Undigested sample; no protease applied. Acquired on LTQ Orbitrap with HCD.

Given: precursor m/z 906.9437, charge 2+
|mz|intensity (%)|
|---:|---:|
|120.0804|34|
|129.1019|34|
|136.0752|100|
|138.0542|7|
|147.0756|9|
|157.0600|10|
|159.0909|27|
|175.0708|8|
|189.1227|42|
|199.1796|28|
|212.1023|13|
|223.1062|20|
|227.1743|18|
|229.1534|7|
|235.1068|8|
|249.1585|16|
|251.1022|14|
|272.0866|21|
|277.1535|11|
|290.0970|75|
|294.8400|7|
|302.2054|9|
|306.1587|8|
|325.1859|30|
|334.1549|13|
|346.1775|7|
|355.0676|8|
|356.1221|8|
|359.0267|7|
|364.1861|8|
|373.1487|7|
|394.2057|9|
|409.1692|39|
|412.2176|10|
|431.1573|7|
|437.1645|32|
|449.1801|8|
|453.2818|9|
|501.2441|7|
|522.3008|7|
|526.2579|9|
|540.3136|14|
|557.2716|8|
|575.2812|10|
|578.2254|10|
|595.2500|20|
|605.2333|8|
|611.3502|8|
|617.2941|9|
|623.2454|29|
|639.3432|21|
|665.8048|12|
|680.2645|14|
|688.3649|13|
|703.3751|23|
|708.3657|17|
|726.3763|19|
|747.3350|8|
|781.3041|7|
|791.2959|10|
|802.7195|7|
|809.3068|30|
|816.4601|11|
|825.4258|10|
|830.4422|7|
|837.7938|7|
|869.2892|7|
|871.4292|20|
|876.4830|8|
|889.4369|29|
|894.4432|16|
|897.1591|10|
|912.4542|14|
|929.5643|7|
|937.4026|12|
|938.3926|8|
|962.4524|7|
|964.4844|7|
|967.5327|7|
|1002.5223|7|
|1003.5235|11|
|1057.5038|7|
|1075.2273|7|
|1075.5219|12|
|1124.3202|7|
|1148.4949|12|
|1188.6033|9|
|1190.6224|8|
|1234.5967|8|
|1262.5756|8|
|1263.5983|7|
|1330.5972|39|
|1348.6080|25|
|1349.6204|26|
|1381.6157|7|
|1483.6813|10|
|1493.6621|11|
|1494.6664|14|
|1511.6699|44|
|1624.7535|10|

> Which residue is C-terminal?
G = glycine.

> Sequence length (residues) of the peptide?
Residue count: 16.

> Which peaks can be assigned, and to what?
189.1227 -> y2 +IG, 302.2054 -> y3 +I, 876.4830 -> y8, 1190.6224 -> y11 +GEK, 175.0708 -> b2 +SS, 290.0970 -> b3 +D, 437.1645 -> b4 +F, 623.2454 -> b5 +W, 680.2645 -> b6 +G, 809.3068 -> b7 +E, 937.4026 -> b8 +K, 1148.4949 -> b10 +PN, 1348.6080 -> b12 +LS, 1511.6699 -> b13 +Y, 1624.7535 -> b14 +I, 157.0600 -> b2-H2O, 272.0866 -> b3-H2O, 605.2333 -> b5-H2O, 791.2959 -> b7-H2O, 1330.5972 -> b12-H2O, 665.8048 -> b12-H2O²⁺, 1493.6621 -> b13-H2O, 747.3350 -> b13-H2O²⁺, 147.0756 -> a2, 409.1692 -> a4, 595.2500 -> a5, 1483.6813 -> a13, 199.1796 -> internal II-CO, 212.1023 -> internal PN, 223.1062 -> internal SY-CO, 227.1743 -> internal II, 249.1585 -> internal YI-CO, 251.1022 -> internal SY, 277.1535 -> internal YI, 306.1587 -> internal FW-CO, 325.1859 -> internal PNL, 334.1549 -> internal FW, 346.1775 -> internal LSY-H2O, 364.1861 -> internal LSY, 373.1487 -> internal WGE, 412.2176 -> internal GEKP, 449.1801 -> internal DFW, 453.2818 -> internal KPNL, 501.2441 -> internal WGEK, 575.2812 -> internal PNLSY, 688.3649 -> internal PNLSYI, 120.0804 -> imm. F, 136.0752 -> imm. Y, 159.0909 -> imm. W, 1349.6204 -> b12 M+1, 1494.6664 -> b13-H2O M+1

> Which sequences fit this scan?
SSDFWGEKPNLSYIIG
Probability correct: 99%

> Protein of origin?
Complement C3 (C3, P01024), residues 1608 to 1623.

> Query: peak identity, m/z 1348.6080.
m/z 1348.6080 = b12; the first 12 residues (SSDFWGEKPNLS), charge 1+.